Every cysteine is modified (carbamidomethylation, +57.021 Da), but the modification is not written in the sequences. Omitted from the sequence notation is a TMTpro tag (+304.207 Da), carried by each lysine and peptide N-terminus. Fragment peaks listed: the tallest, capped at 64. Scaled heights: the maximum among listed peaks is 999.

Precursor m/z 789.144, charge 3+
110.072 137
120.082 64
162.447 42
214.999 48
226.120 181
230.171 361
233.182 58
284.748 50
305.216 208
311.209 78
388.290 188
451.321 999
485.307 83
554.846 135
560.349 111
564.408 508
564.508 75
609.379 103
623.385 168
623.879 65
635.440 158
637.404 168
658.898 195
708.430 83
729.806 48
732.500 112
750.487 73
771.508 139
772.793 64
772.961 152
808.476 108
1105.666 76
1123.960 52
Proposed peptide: KLEEHAVEALWK
Estimated confidence: confident, 99%
Modifications: only the fixed ones
Molecular formula: C91[13C]21H180N20[15N]6O28
Bonds covered: 8 of 11
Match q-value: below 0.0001
Protein's organism: Mus musculus
Residues whose order the peaks leave open: K1-E4
Assigned peaks:
110.072	H immonium
305.216	cleaved tag
451.321	y1
554.846	b4^2
623.385	b5^2
637.404	y2
658.898	b6^2
708.430	b7^2
750.487	y3
772.961	b8^2
808.476	b9^2

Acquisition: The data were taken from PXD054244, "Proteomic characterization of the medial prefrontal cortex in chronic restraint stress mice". Sample from Mus musculus. The sample: material: medial prefrontal cortex. Enzyme: trypsin. The instrument was Orbitrap Fusion Lumos.